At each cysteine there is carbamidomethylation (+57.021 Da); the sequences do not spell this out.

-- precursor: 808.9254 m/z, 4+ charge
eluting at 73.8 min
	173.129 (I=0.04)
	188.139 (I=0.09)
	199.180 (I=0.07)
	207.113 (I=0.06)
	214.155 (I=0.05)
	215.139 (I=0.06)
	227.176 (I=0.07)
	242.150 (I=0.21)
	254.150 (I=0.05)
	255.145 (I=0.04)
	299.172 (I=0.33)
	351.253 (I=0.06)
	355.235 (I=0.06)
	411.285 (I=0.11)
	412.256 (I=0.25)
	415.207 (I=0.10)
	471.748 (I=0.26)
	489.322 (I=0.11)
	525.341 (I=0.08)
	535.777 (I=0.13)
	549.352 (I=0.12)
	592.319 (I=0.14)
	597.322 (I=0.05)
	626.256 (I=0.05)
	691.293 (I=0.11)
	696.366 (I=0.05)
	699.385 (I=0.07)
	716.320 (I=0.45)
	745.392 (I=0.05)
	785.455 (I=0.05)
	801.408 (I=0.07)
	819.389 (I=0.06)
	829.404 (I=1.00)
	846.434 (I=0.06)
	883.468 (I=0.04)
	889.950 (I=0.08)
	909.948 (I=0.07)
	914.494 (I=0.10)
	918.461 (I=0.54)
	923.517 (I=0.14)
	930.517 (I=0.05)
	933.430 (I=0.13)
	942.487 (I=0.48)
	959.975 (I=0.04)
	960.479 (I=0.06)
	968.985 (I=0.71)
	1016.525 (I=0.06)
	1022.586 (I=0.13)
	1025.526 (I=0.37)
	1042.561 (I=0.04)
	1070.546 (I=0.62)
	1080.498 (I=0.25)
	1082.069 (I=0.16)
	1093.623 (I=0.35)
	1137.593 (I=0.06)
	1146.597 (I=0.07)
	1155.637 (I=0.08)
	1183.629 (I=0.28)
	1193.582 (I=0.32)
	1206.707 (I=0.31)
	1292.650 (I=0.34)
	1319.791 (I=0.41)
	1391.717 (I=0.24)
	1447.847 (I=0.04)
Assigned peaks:
199.180  internal LI-CO
214.155  internal IQ-CO
215.139  internal LT
227.176  internal LI
242.150  internal IQ
355.235  internal LIQ
412.256  internal NVVV
415.207  b7++
471.748  b8++
535.777  b9++
592.319  b10++
691.293  y5+
696.366  y11++
699.385  b12++
716.320  b6+
801.408  a7+
819.389  y6+
829.404  b7+
846.434  y14++
889.950  y15++
909.948  y16-NH3++
914.494  a8+
918.461  y16++
933.430  y7+
942.487  b8+
959.975  y17-H2O++
960.479  y17-NH3++
968.985  y17++
1016.525  y18-H2O++
1025.526  y18++
1070.546  b9+
1080.498  y8+
1082.069  y19++
1137.593  y20-NH3++
1155.637  a10+
1183.629  b10+
1193.582  y9+
1292.650  y10+
1391.717  y11+
Candidate: RVDDTELIQLLTGSSNVVVLFNKNNCQR (confident)
Modified residues: only the fixed ones
Precursor mass error: +1.7 ppm
Matched intensity: 74%
Bonds covered: 16 of 27
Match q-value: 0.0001
Protein's organism: Drosophila melanogaster
Precursor neutral mass: 3231.672 Da

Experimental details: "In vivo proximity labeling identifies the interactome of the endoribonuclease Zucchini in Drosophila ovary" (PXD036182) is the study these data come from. organism=Drosophila melanogaster. The sample: material: ovary; genotype: transgenic Zucchini-TurboID; treatment: bait: Zucchini-TurboID; extract: streptavidin-enriched biotinylated peptides. Cleavage enzyme: trypsin. Run on Orbitrap Eclipse, fragmented with HCD.